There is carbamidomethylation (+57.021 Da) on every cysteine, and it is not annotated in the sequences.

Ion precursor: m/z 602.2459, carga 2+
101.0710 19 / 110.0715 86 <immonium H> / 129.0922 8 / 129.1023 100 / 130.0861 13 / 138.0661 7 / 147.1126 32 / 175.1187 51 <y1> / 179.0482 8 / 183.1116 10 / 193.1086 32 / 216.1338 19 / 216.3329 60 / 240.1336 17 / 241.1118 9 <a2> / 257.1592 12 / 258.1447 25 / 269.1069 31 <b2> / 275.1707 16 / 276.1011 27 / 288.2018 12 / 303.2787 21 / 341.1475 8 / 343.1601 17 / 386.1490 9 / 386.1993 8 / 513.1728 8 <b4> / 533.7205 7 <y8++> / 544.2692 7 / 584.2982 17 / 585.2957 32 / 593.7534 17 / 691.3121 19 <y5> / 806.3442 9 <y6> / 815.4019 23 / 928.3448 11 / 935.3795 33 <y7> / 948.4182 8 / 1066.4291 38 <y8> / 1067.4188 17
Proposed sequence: HMEDYHTDR
Match confidence: 99%
Alternatives: none found
Modifications: none | Precursor error: -0.2 ppm | Explained intensity: 32% | Cleavages seen: 5 of 8 | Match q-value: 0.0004 | Protein's organism: Homo sapiens | Residues the ladder does not order: Y5-D8

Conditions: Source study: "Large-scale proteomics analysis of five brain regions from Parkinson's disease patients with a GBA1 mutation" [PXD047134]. Taxon: Homo sapiens. The sample: material: brain tissue; clinical group: idiopathic Parkinson's disease. Proteolysis: trypsin. MS instrument: Q Exactive HF | fragmentation: HCD.